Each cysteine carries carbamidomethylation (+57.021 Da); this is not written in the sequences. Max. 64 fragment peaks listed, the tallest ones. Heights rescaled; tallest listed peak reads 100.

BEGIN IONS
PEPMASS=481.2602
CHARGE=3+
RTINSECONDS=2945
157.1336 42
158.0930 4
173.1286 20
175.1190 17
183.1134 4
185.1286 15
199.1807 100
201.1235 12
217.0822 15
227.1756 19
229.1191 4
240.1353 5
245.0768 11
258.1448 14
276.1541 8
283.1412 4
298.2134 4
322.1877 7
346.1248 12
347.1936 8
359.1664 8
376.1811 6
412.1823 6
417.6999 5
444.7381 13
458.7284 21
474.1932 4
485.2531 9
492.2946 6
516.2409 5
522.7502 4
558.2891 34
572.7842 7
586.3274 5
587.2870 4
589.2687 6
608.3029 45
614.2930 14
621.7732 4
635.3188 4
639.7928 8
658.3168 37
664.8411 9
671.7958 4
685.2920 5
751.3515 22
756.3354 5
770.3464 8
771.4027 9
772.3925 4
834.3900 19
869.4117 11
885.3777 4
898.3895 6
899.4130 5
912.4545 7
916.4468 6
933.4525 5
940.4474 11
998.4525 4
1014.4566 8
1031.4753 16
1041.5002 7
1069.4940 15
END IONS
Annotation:
- 276.1541: y2
- 347.1936: y3
- 558.2891: y5
- 916.4468: y8
- 458.7284: y8^2+
- 1031.4753: y9
- 516.2409: y9^2+
- 572.7842: y10^2+
- 608.3029: y11^2+
- 664.8411: y12^2+
- 227.1756: b2
- 298.2134: b3
- 258.1448: y2-H2O
- 1014.4566: y9-NH3
- 199.1807: a2
- 283.1412: int(PNA)
- 359.1664: int(DSR)
- 412.1823: int(PNAE)
- 474.1932: int(DSRD)
Match: LIAIDSRDPNAEK 0.99
PTMs: none
Elemental formula: C61H104N18O22
Calculated monoisotopic mass: 1440.7573 Da
Bond coverage: 8 of 12
Observed mass: 1440.759 Da
Order not fixed by the main ion series: S6-D8, P9-N10, E12-K13
Likely also present: VTDEVM[Oxidation]HEYFR, charge 3, m/z 481.22; its peaks: y1 175.1190, b2 201.1235, y2 322.1877, y3 485.2531, y4 614.2930, y5 751.3515, y6 898.3895

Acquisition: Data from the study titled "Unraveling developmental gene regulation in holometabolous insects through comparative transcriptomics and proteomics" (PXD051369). The origin of the sample is Bombyx mori. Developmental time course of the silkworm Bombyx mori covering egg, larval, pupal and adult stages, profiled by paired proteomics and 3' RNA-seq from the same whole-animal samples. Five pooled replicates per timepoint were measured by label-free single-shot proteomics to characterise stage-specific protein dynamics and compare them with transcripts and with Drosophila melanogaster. Recorded for this sample: material: whole animal; time: egg, freshly laid (white); stage: egg. The enzyme used for digestion was trypsin. Mass spectrometer Orbitrap Exploris 480, fragmentation HCD.